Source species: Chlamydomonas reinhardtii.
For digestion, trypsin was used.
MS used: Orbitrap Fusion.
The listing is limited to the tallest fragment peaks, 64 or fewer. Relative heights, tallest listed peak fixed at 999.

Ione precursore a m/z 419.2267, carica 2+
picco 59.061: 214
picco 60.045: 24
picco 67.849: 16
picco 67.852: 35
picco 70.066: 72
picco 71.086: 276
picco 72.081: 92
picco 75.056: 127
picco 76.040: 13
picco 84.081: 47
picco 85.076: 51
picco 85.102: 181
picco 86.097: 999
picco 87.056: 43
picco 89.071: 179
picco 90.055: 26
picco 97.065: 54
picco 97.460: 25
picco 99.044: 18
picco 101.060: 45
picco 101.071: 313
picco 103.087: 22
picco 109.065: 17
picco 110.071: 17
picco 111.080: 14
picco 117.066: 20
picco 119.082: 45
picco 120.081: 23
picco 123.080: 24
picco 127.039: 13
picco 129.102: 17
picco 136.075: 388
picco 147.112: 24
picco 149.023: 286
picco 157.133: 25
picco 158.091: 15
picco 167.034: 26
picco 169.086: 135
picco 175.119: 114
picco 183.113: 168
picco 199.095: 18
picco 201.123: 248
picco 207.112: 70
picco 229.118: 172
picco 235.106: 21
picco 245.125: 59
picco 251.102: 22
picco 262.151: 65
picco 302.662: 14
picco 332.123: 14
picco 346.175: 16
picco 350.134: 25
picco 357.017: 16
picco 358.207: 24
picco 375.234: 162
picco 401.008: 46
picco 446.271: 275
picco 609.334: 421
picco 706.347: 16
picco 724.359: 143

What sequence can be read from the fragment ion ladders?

At charge 2+, a precursor m/z of 419.2267 gives a neutral mass of 836.439 Da.

y series, C-terminal end first, starting from the mass of water plus a proton (19.018):
y1 175.119: +156.101 = R
y2 262.151: +87.032 = S
y3 375.234: +113.083 = L/I
y4 446.271: +71.037 = A
y5 609.334: +163.063 = Y
y6 724.359: +115.025 = D
From the last y ion up to MH+: 113.09 = L/I

The sequence assigned to this spectrum is LDYALSR, and its computed mass is 836.439 Da. Telling L from I takes more than these masses.

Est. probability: 99%
Ion assignments:
175.12 y1
262.15 y2
375.23 y3
446.27 y4
609.33 y5
724.36 y6
229.12 b2
158.09 y1-NH3
245.13 y2-NH3
358.21 y3-NH3
706.35 y6-H2O
201.12 a2
207.11 internal YA-CO
235.11 internal YA
350.13 internal DYA
60.05 immonium S
86.10 immonium L/I
136.08 immonium Y